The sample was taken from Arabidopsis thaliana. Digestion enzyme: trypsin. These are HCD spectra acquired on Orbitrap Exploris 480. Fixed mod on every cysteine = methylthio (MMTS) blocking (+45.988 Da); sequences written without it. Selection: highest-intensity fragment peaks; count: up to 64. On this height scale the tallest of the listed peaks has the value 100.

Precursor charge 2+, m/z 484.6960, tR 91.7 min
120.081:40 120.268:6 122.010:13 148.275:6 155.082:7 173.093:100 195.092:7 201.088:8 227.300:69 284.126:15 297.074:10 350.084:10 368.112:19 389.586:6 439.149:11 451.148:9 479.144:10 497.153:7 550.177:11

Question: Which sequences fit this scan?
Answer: EACFAVEGP (prob. 0.99)

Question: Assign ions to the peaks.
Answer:
- immonium F, 120.08
- y2-H2O, 155.08
- y2, 173.09
- b2, 201.09
- y3-H2O, 284.13
- internal CF, 297.07
- b3, 350.08
- internal ACF, 368.11
- internal ACFA, 439.15
- b4-H2O, 479.14
- b4, 497.15
- b5-H2O, 550.18

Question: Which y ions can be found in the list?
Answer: y2.